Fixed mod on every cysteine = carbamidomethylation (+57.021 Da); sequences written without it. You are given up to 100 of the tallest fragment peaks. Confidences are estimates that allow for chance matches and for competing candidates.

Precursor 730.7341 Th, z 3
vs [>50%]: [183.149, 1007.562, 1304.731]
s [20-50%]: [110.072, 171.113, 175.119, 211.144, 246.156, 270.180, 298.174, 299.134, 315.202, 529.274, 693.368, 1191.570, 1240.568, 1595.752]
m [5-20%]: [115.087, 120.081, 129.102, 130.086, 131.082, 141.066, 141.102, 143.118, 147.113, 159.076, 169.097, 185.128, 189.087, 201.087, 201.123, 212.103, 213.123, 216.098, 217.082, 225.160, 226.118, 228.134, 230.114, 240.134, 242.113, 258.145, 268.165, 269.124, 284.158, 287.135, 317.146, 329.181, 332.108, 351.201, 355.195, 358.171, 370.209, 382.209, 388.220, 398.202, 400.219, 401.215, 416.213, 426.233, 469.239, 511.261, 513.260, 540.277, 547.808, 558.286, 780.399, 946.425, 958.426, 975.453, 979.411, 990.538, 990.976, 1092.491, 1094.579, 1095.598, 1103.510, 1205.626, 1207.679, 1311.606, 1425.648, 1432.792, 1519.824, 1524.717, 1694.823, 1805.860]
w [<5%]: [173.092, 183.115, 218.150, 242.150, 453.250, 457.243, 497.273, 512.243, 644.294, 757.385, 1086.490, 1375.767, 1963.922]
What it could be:
#1 SATGVAALSGAPLSPGAVRPDPAK | very high
Calculated mass: 2189.1804 Da; Share of listed intensity explained: 40%; Bond coverage: 13 of 23; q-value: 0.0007; Precursor neutral mass: 2189.180 Da
Assignments: 147.113 -> y1, 218.150 -> y2, 315.202 -> y3, 1007.562 -> y10, 1207.679 -> y12, 1304.731 -> y13, 1375.767 -> y14, 1432.792 -> y15, 1519.824 -> y16, 159.076 -> b2, 317.146 -> b4, 416.213 -> b5, 558.286 -> b7, 129.102 -> y1-H2O, 130.086 -> y1-NH3, 201.123 -> y2-NH3, 298.174 -> y3-NH3, 990.538 -> y10-NH3, 141.066 -> b2-H2O, 242.113 -> b3-H2O, 299.134 -> b4-H2O, 398.202 -> b5-H2O, 469.239 -> b6-H2O, 540.277 -> b7-H2O, 131.082 -> a2, 388.220 -> a5, 1095.598 -> precursor++, 212.103 -> internal ATG-H2O, 216.098 -> internal SGA, 226.118 -> internal GAP, 228.134 -> internal GVA, 230.114 -> internal ATG, 240.134 -> internal TGV-H2O, 242.150 -> internal VAA, 258.145 -> internal TGV, 329.181 -> internal ATGV, 355.195 -> internal LSPG

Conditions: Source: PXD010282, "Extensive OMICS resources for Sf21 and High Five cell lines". Species in the dataset: Spodoptera frugiperda and Trichoplusia ni. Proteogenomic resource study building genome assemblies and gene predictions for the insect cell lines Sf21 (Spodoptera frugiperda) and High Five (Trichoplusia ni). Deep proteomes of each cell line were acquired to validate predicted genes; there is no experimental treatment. Conditions of this sample: strain: Sf21; material: cells; extract: tryptic peptides, high pH reversed-phase prefractionated; method: MaxQuant Andromeda peak list, HCD FTMS. Digest: trypsin. Fragment peaks have been charge-reduced to 1+ wherever their charge could be determined.